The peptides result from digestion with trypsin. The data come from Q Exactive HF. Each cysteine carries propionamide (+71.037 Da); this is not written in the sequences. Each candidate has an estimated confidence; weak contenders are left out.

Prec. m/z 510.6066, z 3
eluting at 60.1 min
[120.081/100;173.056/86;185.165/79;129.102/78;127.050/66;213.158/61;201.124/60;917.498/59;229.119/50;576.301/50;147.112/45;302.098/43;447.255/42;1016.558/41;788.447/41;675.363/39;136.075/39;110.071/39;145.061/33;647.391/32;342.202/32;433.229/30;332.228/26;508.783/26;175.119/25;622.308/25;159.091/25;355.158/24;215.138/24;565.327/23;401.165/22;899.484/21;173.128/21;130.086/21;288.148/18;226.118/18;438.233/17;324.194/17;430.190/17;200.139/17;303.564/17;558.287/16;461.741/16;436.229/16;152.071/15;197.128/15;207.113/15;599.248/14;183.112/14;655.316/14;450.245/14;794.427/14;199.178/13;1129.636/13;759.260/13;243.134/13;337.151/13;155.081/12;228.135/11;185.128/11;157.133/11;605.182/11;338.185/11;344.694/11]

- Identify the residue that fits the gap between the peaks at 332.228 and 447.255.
  The peaks are 115.027 apart, matching asparagine (N) with deamidation with residue mass 115.027.

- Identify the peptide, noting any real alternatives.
  GDEVIVELVEN(deam)GKK - 99%

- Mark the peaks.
  173.056 = b2, 129.102 = y1-H2O, 917.498 = y8, 576.301 = y5, 147.112 = y1, 302.098 = b3, 447.255 = y4, 1016.558 = y9, 788.447 = y7, 675.363 = y6, 145.061 = a2, 342.202 = internal-EVI, 332.228 = y3, 508.783 = y9²⁺, 565.327 = y10²⁺, 401.165 = b4, 899.484 = y8-H2O, 130.086 = y1-NH3, 430.190 = internal-EN(deam)GK, 558.287 = y5-H2O, 450.245 = y8-H2O²⁺, 1129.636 = y10, 338.185 = y6²⁺

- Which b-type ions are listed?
  b2, b3 and b4.

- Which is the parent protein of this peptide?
  Myosin-11 (MYH11, A0A3Q1LWN6), residues 55 to 68.

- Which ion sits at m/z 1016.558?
  m/z 1016.558 is assigned as y9, that is, the last 9 residues (VELVENGKK), charge 1+.

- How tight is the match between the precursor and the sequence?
  The expected m/z is 510.6068, making the error -0.3 ppm.